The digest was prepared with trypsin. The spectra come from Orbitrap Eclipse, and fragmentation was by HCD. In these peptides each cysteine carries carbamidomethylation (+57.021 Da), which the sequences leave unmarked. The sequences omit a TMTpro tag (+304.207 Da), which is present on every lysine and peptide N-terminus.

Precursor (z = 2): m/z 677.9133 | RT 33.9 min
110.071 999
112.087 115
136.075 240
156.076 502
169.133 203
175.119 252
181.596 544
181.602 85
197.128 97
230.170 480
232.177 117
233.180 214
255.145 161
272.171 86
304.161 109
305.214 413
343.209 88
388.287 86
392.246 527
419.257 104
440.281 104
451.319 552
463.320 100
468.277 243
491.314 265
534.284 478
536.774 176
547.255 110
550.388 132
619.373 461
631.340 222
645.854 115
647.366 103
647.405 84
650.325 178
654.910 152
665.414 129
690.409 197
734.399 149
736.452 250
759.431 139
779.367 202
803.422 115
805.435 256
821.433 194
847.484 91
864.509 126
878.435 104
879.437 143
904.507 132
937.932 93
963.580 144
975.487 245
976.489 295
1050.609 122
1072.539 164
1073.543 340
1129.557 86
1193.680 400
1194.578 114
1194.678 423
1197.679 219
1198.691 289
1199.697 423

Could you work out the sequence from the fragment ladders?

With m/z 677.9133 and charge 2+, the precursor has a neutral mass of 1353.812 Da.

y series, reading in from the C-terminus, initial value water plus a proton (19.018):
y1 451.319: +432.301 = K(+304.21)
y2 550.388: +99.069 = V
y3 665.414: +115.026 = perhaps D
y4 736.452: +71.038 = A
y5 864.509: +128.057 = Q
y6 963.580: +99.071 = V
From the final y ion to the whole peptide (MH+): 391.24 = S with the terminal +304.21

Reading the b ions from the N-terminus, with a proton (1.007) as the start:
b1 392.246: +391.239 = S with the terminal +304.21
b2 491.314: +99.068 = V
b3 619.373: +128.059 = Q
b4 690.409: +71.036 = A
b5 805.435: +115.026 = perhaps D
b6 904.507: +99.072 = V
From the last b ion to the whole peptide (MH+, less water): 432.30 = K(+304.21)

Sequence with mass gaps: SVQA[115.026 Da]VK.

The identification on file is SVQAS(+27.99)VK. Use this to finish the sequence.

115.026: S(+27.99), 115.027 by calculation
Whole peptide: calculated 1353.811 Da, measured 1353.812.

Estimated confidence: fairly high
Fragment ions:
305.214 → cleaved tag
392.246 → b1
451.319 → y1
463.320 → a2
491.314 → b2
550.388 → y2
619.373 → b3
647.405 → y3-H2O
665.414 → y3
690.409 → b4
736.452 → y4
805.435 → b5
847.484 → y5-NH3
864.509 → y5
904.507 → b6
963.580 → y6